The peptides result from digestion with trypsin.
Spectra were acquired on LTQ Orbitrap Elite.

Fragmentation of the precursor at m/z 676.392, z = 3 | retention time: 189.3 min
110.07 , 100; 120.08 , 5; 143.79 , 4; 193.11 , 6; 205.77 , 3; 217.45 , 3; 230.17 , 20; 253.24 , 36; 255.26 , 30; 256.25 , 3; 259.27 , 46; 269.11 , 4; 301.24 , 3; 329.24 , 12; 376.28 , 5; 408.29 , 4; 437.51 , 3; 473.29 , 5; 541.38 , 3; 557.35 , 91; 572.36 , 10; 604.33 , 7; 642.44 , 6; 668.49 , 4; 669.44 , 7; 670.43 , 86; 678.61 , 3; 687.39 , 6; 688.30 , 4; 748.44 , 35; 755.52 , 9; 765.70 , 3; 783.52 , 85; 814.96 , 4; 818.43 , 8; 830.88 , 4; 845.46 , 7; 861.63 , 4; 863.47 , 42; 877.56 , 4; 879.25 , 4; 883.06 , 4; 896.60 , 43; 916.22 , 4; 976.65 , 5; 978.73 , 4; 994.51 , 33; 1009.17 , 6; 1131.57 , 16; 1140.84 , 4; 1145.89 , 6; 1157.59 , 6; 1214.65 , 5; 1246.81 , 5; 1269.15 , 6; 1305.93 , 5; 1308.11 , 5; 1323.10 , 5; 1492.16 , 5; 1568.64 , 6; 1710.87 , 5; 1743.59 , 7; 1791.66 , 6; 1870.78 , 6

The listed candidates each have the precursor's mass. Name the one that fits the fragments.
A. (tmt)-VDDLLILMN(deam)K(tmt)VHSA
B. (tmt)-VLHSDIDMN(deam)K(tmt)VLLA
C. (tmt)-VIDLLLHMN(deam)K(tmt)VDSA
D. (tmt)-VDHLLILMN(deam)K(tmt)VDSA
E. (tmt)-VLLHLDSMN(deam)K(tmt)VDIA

Best fit: C
Counting the matched b and y ions gives 1 for A, 1 for B, 9 for C, 4 for D and 1 for E.

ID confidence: 99%
Annotated peaks:
m/z 110.07: Imm-H
m/z 557.35: b3
m/z 670.43: b4
m/z 783.52: b5
m/z 896.60: b6
m/z 863.47: y6
m/z 748.44: y5
m/z 994.51: y7
m/z 230.17: intact tag
m/z 1131.57: y8
m/z 329.24: b1
m/z 572.36: int. N(deam)K(tmt)V
m/z 755.52: a5
m/z 604.33: int. MN(deam)K(tmt)
m/z 845.46: y6-H2O
m/z 687.39: int. N(deam)K(tmt)VD
m/z 642.44: a4
m/z 473.29: int. N(deam)K(tmt)
m/z 301.24: a1